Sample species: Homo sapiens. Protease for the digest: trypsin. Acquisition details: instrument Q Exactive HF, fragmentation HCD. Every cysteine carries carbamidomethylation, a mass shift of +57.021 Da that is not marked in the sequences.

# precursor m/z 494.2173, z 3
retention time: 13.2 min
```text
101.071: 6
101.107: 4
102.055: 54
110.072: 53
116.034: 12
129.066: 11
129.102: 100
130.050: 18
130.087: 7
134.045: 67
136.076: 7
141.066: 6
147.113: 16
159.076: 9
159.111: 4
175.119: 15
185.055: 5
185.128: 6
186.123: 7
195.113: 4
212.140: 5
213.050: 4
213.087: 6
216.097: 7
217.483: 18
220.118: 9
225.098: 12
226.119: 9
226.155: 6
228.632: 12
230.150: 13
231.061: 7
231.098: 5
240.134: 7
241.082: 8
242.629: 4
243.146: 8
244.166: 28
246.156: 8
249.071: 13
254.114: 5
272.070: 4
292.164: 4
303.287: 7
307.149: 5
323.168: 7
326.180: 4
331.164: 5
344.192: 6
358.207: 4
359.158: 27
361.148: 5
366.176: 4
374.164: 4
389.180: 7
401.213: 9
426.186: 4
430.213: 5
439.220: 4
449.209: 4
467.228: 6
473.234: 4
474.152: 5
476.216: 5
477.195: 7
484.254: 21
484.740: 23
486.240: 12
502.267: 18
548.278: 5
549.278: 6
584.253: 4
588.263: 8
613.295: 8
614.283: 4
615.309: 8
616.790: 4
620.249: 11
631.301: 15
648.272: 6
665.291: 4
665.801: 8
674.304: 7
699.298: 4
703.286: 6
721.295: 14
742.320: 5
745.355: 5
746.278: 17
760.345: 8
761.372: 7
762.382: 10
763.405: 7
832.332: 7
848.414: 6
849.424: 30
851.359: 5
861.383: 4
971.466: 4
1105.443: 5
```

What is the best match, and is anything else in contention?
KNTGTEETKQDDD (prob. 0.99)

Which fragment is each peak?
[(101.071, "imm Q"), (101.107, "a1+"), (102.055, "imm E"), (116.034, "y1-H2O+"), (134.045, "y1+"), (226.119, "b2-NH3+"), (231.061, "y2-H2O+"), (242.629, "b5-H2O++"), (243.146, "b2+"), (249.071, "y2+"), (307.149, "b6-H2O++"), (326.180, "b3-H2O+"), (344.192, "b3+"), (358.207, "internal TKQ"), (361.148, "y6++"), (374.164, "internal NTGT"), (401.213, "b4+"), (473.234, "internal TKQD"), (474.152, "y4-H2O+"), (484.254, "b5-H2O+"), (486.240, "b9-H2O++"), (502.267, "b5+"), (613.295, "b6-H2O+"), (614.283, "b6-NH3+"), (616.790, "b11++"), (620.249, "y5+"), (631.301, "b6+"), (665.291, "b12-H2O++"), (674.304, "b12++"), (703.286, "y6-H2O+"), (721.295, "y6+"), (760.345, "b7+"), (832.332, "y7-H2O+"), (861.383, "b8+"), (971.466, "b9-H2O+")]

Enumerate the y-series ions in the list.
y1, y2, y5 and y6.

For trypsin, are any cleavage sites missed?
2 in total, after K1 and K9.

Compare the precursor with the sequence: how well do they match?
The calculated m/z equals 494.2181; accordingly, the error equals -1.6 ppm.

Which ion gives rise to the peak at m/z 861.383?
It is b8+ at m/z 861.383: the first 8 residues (KNTGTEET), charge 1+.